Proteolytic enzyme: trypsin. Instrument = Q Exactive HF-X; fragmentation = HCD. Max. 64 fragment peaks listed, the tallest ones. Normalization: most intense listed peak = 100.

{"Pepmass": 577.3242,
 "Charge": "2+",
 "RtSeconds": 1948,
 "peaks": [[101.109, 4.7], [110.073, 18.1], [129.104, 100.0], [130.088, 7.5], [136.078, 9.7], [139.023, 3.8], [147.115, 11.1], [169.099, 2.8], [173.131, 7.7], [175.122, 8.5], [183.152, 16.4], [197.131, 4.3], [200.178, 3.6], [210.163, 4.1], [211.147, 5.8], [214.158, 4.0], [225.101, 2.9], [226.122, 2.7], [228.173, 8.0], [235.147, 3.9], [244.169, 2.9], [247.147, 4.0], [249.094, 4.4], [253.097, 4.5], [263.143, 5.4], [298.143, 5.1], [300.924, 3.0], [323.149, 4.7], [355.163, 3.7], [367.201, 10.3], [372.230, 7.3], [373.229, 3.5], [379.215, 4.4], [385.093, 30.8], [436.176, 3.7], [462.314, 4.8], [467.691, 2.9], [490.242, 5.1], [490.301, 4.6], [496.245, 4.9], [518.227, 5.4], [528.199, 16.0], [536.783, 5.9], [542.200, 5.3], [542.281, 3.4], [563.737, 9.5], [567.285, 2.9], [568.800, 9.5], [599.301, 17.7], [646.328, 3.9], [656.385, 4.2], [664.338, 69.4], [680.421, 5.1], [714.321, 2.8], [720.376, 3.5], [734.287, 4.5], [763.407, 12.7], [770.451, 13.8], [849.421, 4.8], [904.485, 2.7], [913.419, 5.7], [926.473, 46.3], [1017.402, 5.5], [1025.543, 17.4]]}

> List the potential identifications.
KVYVEGPFSK
Probability correct: 99%
Close rivals: none in contention

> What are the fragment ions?
mz,ion
101.109,a1
129.104,y1-18
130.088,y1-17
136.078,immonium Y
147.115,y1
200.178,a2
210.163,b2-18
211.147,b2-17
228.173,b2
373.229,b3-18
646.328,y6-18
664.338,y6
763.407,y7
926.473,y8
1025.543,y9

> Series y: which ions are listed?
y1, y6, y7, y8 and y9.

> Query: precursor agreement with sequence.
The m/z calculates to 577.3162, so the error is +13.8 ppm.

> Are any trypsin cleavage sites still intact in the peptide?
The chain stayed uncut after K1, which makes 1.

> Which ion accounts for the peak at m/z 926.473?
m/z 926.473: y8, the last 8 residues (YVEGPFSK), charge 1+.